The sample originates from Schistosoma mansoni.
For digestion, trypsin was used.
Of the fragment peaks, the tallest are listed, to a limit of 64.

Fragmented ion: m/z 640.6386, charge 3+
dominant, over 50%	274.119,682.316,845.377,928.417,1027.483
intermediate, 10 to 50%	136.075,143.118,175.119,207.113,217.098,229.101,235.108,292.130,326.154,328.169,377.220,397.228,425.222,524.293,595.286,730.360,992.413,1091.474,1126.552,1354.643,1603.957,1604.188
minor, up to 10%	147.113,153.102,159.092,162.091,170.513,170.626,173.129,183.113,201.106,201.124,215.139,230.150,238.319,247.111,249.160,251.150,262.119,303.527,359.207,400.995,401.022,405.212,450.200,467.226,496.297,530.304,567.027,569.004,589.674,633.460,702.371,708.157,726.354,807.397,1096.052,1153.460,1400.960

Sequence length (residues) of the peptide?
It has 16 residues.

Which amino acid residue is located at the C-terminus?
Arginine (R).

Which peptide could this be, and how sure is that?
{"FSGIPPMVVM[+15.9949]YSQYER": "99%"}

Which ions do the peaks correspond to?
845.377 y6+, 928.417 y7-CH4SO+, 682.316 y5+, 274.119 b3-H2O+, 1027.483 y8-CH4SO+, 136.075 imm. Y, 992.413 y7+, 1126.552 y9-CH4SO+, 425.222 int PPMV, 175.119 y1+, 377.220 a4+, 292.130 b3+, 217.098 b2-H2O+, 207.113 a2+, 229.101 int PM, 326.154 int PPM, 1091.474 y8+, 235.108 b2+, 595.286 y4+, 524.293 int PPMVV, 328.169 int PMV, 730.360 b7+, 1354.643 y11-CH4SO+, 201.106 int PM-CO, 450.200 y3-NH3+, 467.226 y3+, 405.212 b4+, 247.111 int VM[+15.9949]

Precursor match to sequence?
Calculation gives m/z 640.6392, hence an error of -0.9 ppm.

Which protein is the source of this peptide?
Troponin t, invertebrate, putative (A0A5K4EZE2), residues 251 to 266; number of other genes with the same peptide: 1.

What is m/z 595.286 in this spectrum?
The identity of the m/z 595.286 peak is y4+: the last 4 residues (QYER), charge 1+.

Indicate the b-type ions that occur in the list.
b2, b3, b4 and b7.